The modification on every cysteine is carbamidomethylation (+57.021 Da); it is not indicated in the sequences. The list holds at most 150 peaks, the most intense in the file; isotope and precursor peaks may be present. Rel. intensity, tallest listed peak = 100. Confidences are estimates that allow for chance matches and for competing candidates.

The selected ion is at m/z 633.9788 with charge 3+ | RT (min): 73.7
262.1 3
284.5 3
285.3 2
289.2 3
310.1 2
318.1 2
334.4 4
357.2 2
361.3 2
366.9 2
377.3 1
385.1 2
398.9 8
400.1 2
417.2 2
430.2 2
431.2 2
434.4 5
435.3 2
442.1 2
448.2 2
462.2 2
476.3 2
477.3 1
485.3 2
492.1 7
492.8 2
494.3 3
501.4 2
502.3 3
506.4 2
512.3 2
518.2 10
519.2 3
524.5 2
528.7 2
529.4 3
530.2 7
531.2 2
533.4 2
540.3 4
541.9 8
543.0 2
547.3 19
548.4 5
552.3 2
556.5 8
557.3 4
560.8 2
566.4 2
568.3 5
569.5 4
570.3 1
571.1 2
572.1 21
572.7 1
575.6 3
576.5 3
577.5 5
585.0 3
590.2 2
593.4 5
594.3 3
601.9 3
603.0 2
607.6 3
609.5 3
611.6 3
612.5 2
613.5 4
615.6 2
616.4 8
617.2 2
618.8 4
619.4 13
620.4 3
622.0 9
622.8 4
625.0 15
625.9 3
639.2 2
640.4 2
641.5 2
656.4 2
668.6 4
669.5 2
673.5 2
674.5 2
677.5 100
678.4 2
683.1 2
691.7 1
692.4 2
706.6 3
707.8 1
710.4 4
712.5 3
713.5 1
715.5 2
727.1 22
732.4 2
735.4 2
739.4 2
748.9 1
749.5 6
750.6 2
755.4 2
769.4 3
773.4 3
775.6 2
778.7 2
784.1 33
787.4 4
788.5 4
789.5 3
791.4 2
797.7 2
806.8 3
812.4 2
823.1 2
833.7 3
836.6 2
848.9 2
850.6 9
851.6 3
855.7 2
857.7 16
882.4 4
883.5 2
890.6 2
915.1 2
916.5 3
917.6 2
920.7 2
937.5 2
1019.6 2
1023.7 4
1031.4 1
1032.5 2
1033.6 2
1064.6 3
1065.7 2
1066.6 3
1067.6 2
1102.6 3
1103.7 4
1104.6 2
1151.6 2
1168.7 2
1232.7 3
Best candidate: ADFNVPLKDGE[-18.0106]ITNDNR (confidence 0.60); else ADFNVPLKD[-18.0106]GEITNDNR (confidence 0.25)
Protein: Phosphoglycerate kinase (pgk, A6QF82)
Observed mass: 1898.915 Da
Peak assignments (best match): y2 at 289.2, y4 at 518.2, y5 at 619.4, y6 at 732.4, y12^2 at 677.5, y13^2 at 727.1, y14^2 at 784.1, y15^2 at 857.7, b4 at 448.2, b5 at 547.3, b11 at 1168.7, a6 at 616.4, y15^3 or y10^2 at 572.1, y4 M+1 at 519.2, b5 M+1 at 548.4, y5 M+1 at 620.4

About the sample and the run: Taxon: Staphylococcus aureus subsp. aureus str. Newman. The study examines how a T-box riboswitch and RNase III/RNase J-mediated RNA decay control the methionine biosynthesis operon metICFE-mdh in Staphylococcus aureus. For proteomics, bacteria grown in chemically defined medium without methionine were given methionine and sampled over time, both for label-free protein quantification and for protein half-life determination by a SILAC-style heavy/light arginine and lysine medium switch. Sample conditions: strain: Newman; material: cells; medium: chemically defined medium without methionine; treatment: methionine addition after methionine deprivation; dose: 10 mM methionine; time: 60 min after methionine addition; method: Orbitrap Elite, label-free. Digestion of the proteins employed trypsin. Peptide fragmentation: CID. The fragment scans are low resolution (about ±0.5 m/z).